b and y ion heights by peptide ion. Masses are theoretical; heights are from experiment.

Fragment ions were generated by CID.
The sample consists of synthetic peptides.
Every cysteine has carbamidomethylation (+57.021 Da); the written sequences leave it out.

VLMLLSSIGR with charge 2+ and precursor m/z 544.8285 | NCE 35
Masse 175.1190 Int. 6 y_1
Masse 213.1598 Int. 19 b_2
Masse 232.1404 Int. 16 y_2
Masse 260.1479 Int. 1 y_5++
Masse 344.2002 Int. 21 b_3
Masse 345.2245 Int. 22 y_3
Masse 373.2320 Int. 1 y_7++
Masse 432.2565 Int. 47 y_4
Masse 438.7522 Int. 28 y_8++
Masse 457.2843 Int. 40 b_4
Masse 495.2943 Int. 5 y_9++
Masse 519.2885 Int. 100 y_5
Masse 570.3683 Int. 60 b_5
Masse 632.3726 Int. 70 y_6
Masse 657.4004 Int. 23 b_6
Masse 744.4324 Int. 7 b_7
Masse 745.4567 Int. 40 y_7
Masse 857.5165 Int. 9 b_8
Masse 876.4971 Int. 66 y_8
Masse 914.5380 Int. 10 b_9
Masse 989.5812 Int. 1 y_9

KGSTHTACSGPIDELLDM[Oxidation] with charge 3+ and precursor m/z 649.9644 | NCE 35
Masse 186.1237 Int. 1 b_2
Masse 256.1348 Int. 1 b_5++
Masse 273.1557 Int. 1 b_3
Masse 281.0802 Int. 14 y_2
Masse 342.1772 Int. 1 b_7++
Masse 374.2034 Int. 1 b_4
Masse 394.1642 Int. 6 y_3
Masse 422.1925 Int. 1 b_8++
Masse 465.7085 Int. 1 b_9++
Masse 494.2193 Int. 2 b_10++
Masse 507.2483 Int. 3 y_4
Masse 511.2623 Int. 1 b_5
Masse 542.7457 Int. 1 b_11++
Masse 599.2877 Int. 12 b_12++
Masse 612.3100 Int. 1 b_6
Masse 636.2909 Int. 2 y_5
Masse 656.8011 Int. 2 b_13++
Masse 683.3471 Int. 1 b_7
Masse 721.3224 Int. 13 b_14++
Masse 751.3179 Int. 4 y_6
Masse 777.8645 Int. 45 b_15++
Masse 787.8449 Int. 1 y_14++
Masse 834.4065 Int. 100 b_16++
Masse 838.3687 Int. 1 y_15++
Masse 843.3777 Int. 1 b_8
Masse 864.4019 Int. 1 y_7
Masse 881.8848 Int. 1 y_16++
Masse 891.9200 Int. 60 b_17++
Masse 910.3955 Int. 1 y_17++
Masse 930.4098 Int. 1 b_9
Masse 961.4547 Int. 1 y_8
Masse 987.4313 Int. 1 b_10
Masse 1018.4761 Int. 1 y_9
Masse 1084.4840 Int. 1 b_11
Masse 1105.5082 Int. 1 y_10
Masse 1197.5681 Int. 1 b_12
Masse 1265.5388 Int. 1 y_11
Masse 1312.5950 Int. 1 b_13
Masse 1336.5759 Int. 1 y_12
Masse 1554.7217 Int. 1 b_15

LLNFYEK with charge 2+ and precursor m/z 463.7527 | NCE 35
Masse 147.1128 Int. 1 y_1
Masse 227.1754 Int. 24 b_2
Masse 276.1554 Int. 1 y_2
Masse 341.2183 Int. 3 b_3
Masse 350.6687 Int. 1 y_5++
Masse 407.2107 Int. 1 y_6++
Masse 439.2187 Int. 4 y_3
Masse 488.2867 Int. 1 b_4
Masse 586.2871 Int. 8 y_4
Masse 651.3501 Int. 1 b_5
Masse 700.3301 Int. 100 y_5
Masse 780.3926 Int. 2 b_6
Masse 813.4141 Int. 9 y_6

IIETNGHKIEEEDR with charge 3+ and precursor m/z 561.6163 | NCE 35
Masse 175.1190 Int. 2 y_1
Masse 210.0979 Int. 1 y_3++
Masse 227.1754 Int. 5 b_2
Masse 290.1459 Int. 2 y_2
Masse 339.1405 Int. 1 y_5++
Masse 356.2180 Int. 1 b_3
Masse 383.1981 Int. 1 b_7++
Masse 419.1885 Int. 1 y_3
Masse 447.2456 Int. 2 b_8++
Masse 457.2657 Int. 1 b_4
Masse 459.7300 Int. 2 y_7++
Masse 503.7876 Int. 4 b_9++
Masse 528.2595 Int. 2 y_8++
Masse 548.2311 Int. 2 y_4
Masse 556.7702 Int. 1 y_9++
Masse 568.3090 Int. 1 b_10++
Masse 571.3086 Int. 1 b_5
Masse 613.7916 Int. 7 y_10++
Masse 628.3301 Int. 1 b_6
Masse 664.3155 Int. 15 y_11++
Masse 697.3515 Int. 4 b_12++
Masse 728.8368 Int. 100 y_12++
Masse 754.8650 Int. 5 b_13++
Masse 765.3890 Int. 1 b_7
Masse 785.3788 Int. 17 y_13++
Masse 790.3577 Int. 3 y_6
Masse 893.4839 Int. 1 b_8
Masse 918.4527 Int. 1 y_7
Masse 1006.5680 Int. 1 b_9
Masse 1055.5116 Int. 1 y_8
Masse 1112.5331 Int. 1 y_9
Masse 1135.6106 Int. 1 b_10
Masse 1264.6532 Int. 1 b_11

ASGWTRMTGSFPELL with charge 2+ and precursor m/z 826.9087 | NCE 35
Masse 245.1860 Int. 1 y_2
Masse 374.2286 Int. 2 y_3
Masse 395.6869 Int. 1 b_7++
Masse 402.1772 Int. 1 b_4
Masse 446.2107 Int. 1 b_8++
Masse 471.2813 Int. 48 y_4
Masse 503.2249 Int. 1 b_5
Masse 518.2375 Int. 1 b_10++
Masse 591.7717 Int. 3 b_11++
Masse 618.3497 Int. 19 y_5
Masse 626.3237 Int. 2 y_11++
Masse 640.2980 Int. 4 b_12++
Masse 659.3260 Int. 5 b_6
Masse 704.8193 Int. 20 b_13++
Masse 705.3818 Int. 17 y_6
Masse 719.3634 Int. 1 y_12++
Masse 747.8741 Int. 19 y_13++
Masse 761.3614 Int. 69 b_14++
Masse 762.4033 Int. 14 y_7
Masse 790.3665 Int. 10 b_7
Masse 791.3901 Int. 6 y_14++
Masse 863.4509 Int. 5 y_8
Masse 891.4141 Int. 19 b_8
Masse 948.4356 Int. 9 b_9
Masse 994.4914 Int. 3 y_9
Masse 1035.4677 Int. 24 b_10
Masse 1150.5925 Int. 2 y_10
Masse 1182.5360 Int. 100 b_11
Masse 1251.6401 Int. 5 y_11
Masse 1279.5889 Int. 1 b_12
Masse 1408.6315 Int. 6 b_13
Masse 1437.7195 Int. 1 y_12
Masse 1494.7410 Int. 1 y_13

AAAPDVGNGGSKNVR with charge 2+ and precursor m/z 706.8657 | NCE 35
Masse 214.1186 Int. 1 b_3
Masse 274.1874 Int. 1 y_2
Masse 311.1714 Int. 1 b_4
Masse 359.2037 Int. 1 y_7++
Masse 388.2303 Int. 3 y_3
Masse 416.2252 Int. 1 y_8++
Masse 426.1983 Int. 3 b_5
Masse 444.7359 Int. 2 y_9++
Masse 494.2701 Int. 25 y_10++
Masse 513.2542 Int. 1 b_12++
Masse 516.3253 Int. 2 y_4
Masse 525.2667 Int. 4 b_6
Masse 551.7836 Int. 2 y_11++
Masse 570.2756 Int. 1 b_13++
Masse 582.2882 Int. 2 b_7
Masse 600.3100 Int. 100 y_12++
Masse 603.3573 Int. 2 y_5
Masse 635.8286 Int. 36 y_13++
Masse 660.3787 Int. 4 y_6
Masse 671.3471 Int. 6 y_14++
Masse 696.3311 Int. 3 b_8
Masse 717.4002 Int. 8 y_7
Masse 753.3526 Int. 1 b_9
Masse 810.3741 Int. 1 b_10
Masse 831.4431 Int. 5 y_8
Masse 888.4646 Int. 24 y_9
Masse 897.4061 Int. 2 b_11
Masse 987.5330 Int. 11 y_10
Masse 1025.5011 Int. 2 b_12
Masse 1102.5599 Int. 2 y_11
Masse 1139.5439 Int. 2 b_13
Masse 1199.6127 Int. 8 y_12
Masse 1238.6124 Int. 2 b_14
Masse 1270.6498 Int. 1 y_13

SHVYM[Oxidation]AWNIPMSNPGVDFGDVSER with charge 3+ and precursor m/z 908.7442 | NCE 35
Masse 303.1481 Int. 1 y_5++
Masse 304.1616 Int. 1 y_2
Masse 317.6363 Int. 1 b_5++
Masse 324.1666 Int. 3 b_3
Masse 353.1549 Int. 1 b_6++
Masse 391.1936 Int. 5 y_3
Masse 405.1931 Int. 1 y_7++
Masse 446.1945 Int. 1 b_7++
Masse 487.2299 Int. 4 b_4
Masse 490.2620 Int. 5 y_4
Masse 503.2160 Int. 4 b_8++
Masse 512.2407 Int. 1 y_9++
Masse 540.7515 Int. 1 y_10++
Masse 559.7581 Int. 13 b_9++
Masse 589.2778 Int. 49 y_11++
Masse 605.2889 Int. 5 y_5
Masse 608.2844 Int. 3 b_10++
Masse 634.2654 Int. 3 b_5
Masse 646.2993 Int. 6 y_12++
Masse 662.3104 Int. 17 y_6
Masse 673.8046 Int. 6 b_11++
Masse 689.8153 Int. 4 y_13++
Masse 705.3025 Int. 9 b_6
Masse 717.3207 Int. 11 b_12++
Masse 755.3356 Int. 3 y_14++
Masse 774.3421 Int. 27 b_13++
Masse 803.8619 Int. 100 y_15++
Masse 809.3788 Int. 17 y_7
Masse 822.8685 Int. 5 b_14++
Masse 851.3793 Int. 8 b_15++
Masse 860.4040 Int. 11 y_16++
Masse 891.3818 Int. 45 b_7
Masse 900.9135 Int. 7 b_16++
Masse 917.4254 Int. 1 y_17++
Masse 924.4058 Int. 33 y_8
Masse 958.4269 Int. 8 b_17++
Masse 1005.4247 Int. 13 b_8
Masse 1010.4651 Int. 4 y_18++
Masse 1023.4742 Int. 10 y_9
Masse 1031.9612 Int. 14 b_18++
Masse 1045.9836 Int. 2 y_19++
Masse 1060.4718 Int. 3 b_19++
Masse 1080.4956 Int. 9 y_10
Masse 1117.9854 Int. 6 b_20++
Masse 1118.5088 Int. 86 b_9
Masse 1119.5013 Int. 46 y_20++
Masse 1167.5195 Int. 22 b_21++
Masse 1177.5483 Int. 58 y_11
Masse 1211.0355 Int. 2 b_22++
Masse 1215.5615 Int. 3 b_10
Masse 1250.5673 Int. 1 y_22++
Masse 1275.5569 Int. 4 b_23++
Masse 1291.5913 Int. 8 y_12
Masse 1346.6021 Int. 6 b_11
Masse 1378.6233 Int. 5 y_13
Masse 1433.6340 Int. 2 b_12
Masse 1509.6638 Int. 1 y_14
Masse 1547.6770 Int. 15 b_13
Masse 1606.7166 Int. 16 y_15
Masse 1644.7297 Int. 1 b_14
Masse 1719.8007 Int. 1 y_16

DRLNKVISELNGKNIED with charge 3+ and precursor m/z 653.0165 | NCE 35
Masse 193.1133 Int. 1 b_3++
Masse 250.1348 Int. 1 b_4++
Masse 263.0874 Int. 10 y_2
Masse 272.1353 Int. 5 b_2
Masse 314.1823 Int. 1 b_5++
Masse 338.1690 Int. 1 y_6++
Masse 363.7165 Int. 12 b_6++
Masse 376.1714 Int. 3 y_3
Masse 385.2194 Int. 4 b_3
Masse 395.1905 Int. 2 y_7++
Masse 420.2585 Int. 10 b_7++
Masse 451.7325 Int. 2 y_8++
Masse 490.2144 Int. 4 y_4
Masse 499.2623 Int. 10 b_4
Masse 516.2538 Int. 5 y_9++
Masse 528.2958 Int. 18 b_9++
Masse 559.7698 Int. 19 y_10++
Masse 584.8379 Int. 25 b_10++
Masse 616.3119 Int. 14 y_11++
Masse 618.3093 Int. 17 y_5
Masse 627.3573 Int. 17 b_5
Masse 641.8593 Int. 25 b_11++
Masse 665.8461 Int. 1 y_12++
Masse 670.3701 Int. 12 b_12++
Masse 675.3308 Int. 16 y_6
Masse 726.4257 Int. 13 b_6
Masse 734.4175 Int. 35 b_13++
Masse 786.9150 Int. 5 y_14++
Masse 789.3737 Int. 38 y_7
Masse 791.4390 Int. 21 b_14++
Masse 839.5098 Int. 23 b_7
Masse 843.4570 Int. 3 y_15++
Masse 847.9810 Int. 100 b_15++
Masse 902.4578 Int. 19 y_8
Masse 912.5023 Int. 40 b_16++
Masse 921.5076 Int. 3 y_16++
Masse 926.5418 Int. 2 b_8
Masse 1031.5004 Int. 5 y_9
Masse 1055.5844 Int. 4 b_9
Masse 1118.5323 Int. 10 y_10
Masse 1168.6685 Int. 2 b_10
Masse 1231.6165 Int. 4 y_11
Masse 1282.7114 Int. 1 b_11
Masse 1330.6849 Int. 1 y_12

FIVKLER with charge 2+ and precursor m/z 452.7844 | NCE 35
Masse 175.1190 Int. 8 y_1
Masse 244.6652 Int. 1 b_4++
Masse 261.1598 Int. 36 b_2
Masse 273.1739 Int. 3 y_4++
Masse 301.2072 Int. 1 b_5++
Masse 304.1616 Int. 7 y_2
Masse 322.7081 Int. 33 y_5++
Masse 360.2282 Int. 5 b_3
Masse 379.2502 Int. 15 y_6++
Masse 417.2456 Int. 39 y_3
Masse 488.3231 Int. 1 b_4
Masse 545.3406 Int. 52 y_4
Masse 601.4072 Int. 3 b_5
Masse 644.4090 Int. 100 y_5
Masse 730.4498 Int. 7 b_6
Masse 757.4930 Int. 3 y_6

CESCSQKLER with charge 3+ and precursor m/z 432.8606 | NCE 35
Masse 175.1190 Int. 3 y_1
Masse 209.1264 Int. 1 y_3++
Masse 273.1739 Int. 6 y_4++
Masse 290.0805 Int. 7 b_2
Masse 304.1616 Int. 3 y_2
Masse 337.2032 Int. 2 y_5++
Masse 377.1125 Int. 2 b_3
Masse 380.7192 Int. 10 y_6++
Masse 417.2456 Int. 9 y_3
Masse 440.6680 Int. 1 b_7++
Masse 460.7346 Int. 6 y_7++
Masse 497.2101 Int. 1 b_8++
Masse 504.2506 Int. 100 y_8++
Masse 537.1432 Int. 1 b_4
Masse 545.3406 Int. 3 y_4
Masse 561.7313 Int. 3 b_9++
Masse 568.7719 Int. 14 y_9++
Masse 624.1752 Int. 1 b_5
Masse 673.3992 Int. 1 y_5
Masse 752.2338 Int. 1 b_6
Masse 760.4312 Int. 1 y_6
Masse 880.3287 Int. 1 b_7
Masse 993.4128 Int. 1 b_8

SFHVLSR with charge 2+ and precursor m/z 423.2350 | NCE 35
Masse 175.1190 Int. 1 y_1
Masse 235.1077 Int. 2 b_2
Masse 236.1212 Int. 1 b_4++
Masse 237.6554 Int. 1 y_4++
Masse 262.1510 Int. 5 y_2
Masse 306.1848 Int. 100 y_5++
Masse 336.1792 Int. 1 b_6++
Masse 372.1666 Int. 16 b_3
Masse 375.2350 Int. 21 y_3
Masse 379.7190 Int. 4 y_6++
Masse 471.2350 Int. 8 b_4
Masse 474.3035 Int. 31 y_4
Masse 584.3191 Int. 3 b_5
Masse 611.3624 Int. 18 y_5
Masse 671.3511 Int. 1 b_6
Masse 758.4308 Int. 1 y_6

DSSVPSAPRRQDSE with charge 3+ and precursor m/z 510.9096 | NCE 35
Masse 148.0604 Int. 1 y_1
Masse 203.0663 Int. 4 b_2
Masse 235.0925 Int. 1 y_2
Masse 290.0983 Int. 1 b_3
Masse 389.1667 Int. 8 b_4
Masse 444.2201 Int. 1 y_7++
Masse 478.1780 Int. 1 y_4
Masse 479.7387 Int. 1 y_8++
Masse 486.2195 Int. 1 b_5
Masse 523.2547 Int. 1 y_9++
Masse 527.2755 Int. 1 b_10++
Masse 571.7811 Int. 100 y_10++
Masse 621.3153 Int. 15 y_11++
Masse 634.2791 Int. 1 y_5
Masse 644.2886 Int. 1 b_7
Masse 648.8182 Int. 1 b_12++
Masse 664.8313 Int. 30 y_12++
Masse 692.3342 Int. 1 b_13++
Masse 708.3473 Int. 1 y_13++
Masse 897.4424 Int. 1 b_9

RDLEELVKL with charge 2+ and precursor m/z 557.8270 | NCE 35
Masse 260.1969 Int. 19 y_2
Masse 272.1353 Int. 1 b_2
Masse 301.1996 Int. 1 y_5++
Masse 322.1559 Int. 1 b_5++
Masse 359.2653 Int. 3 y_3
Masse 365.7209 Int. 1 y_6++
Masse 378.6980 Int. 1 b_6++
Masse 385.2194 Int. 1 b_3
Masse 428.2322 Int. 1 b_7++
Masse 472.3493 Int. 4 y_4
Masse 479.7764 Int. 1 y_8++
Masse 492.2797 Int. 2 b_8++
Masse 514.2620 Int. 5 b_4
Masse 601.3920 Int. 3 y_5
Masse 643.3046 Int. 13 b_5
Masse 730.4345 Int. 1 y_6
Masse 756.3887 Int. 26 b_6
Masse 843.5186 Int. 1 y_7
Masse 855.4570 Int. 100 b_7
Masse 958.5455 Int. 1 y_8
Masse 983.5520 Int. 4 b_8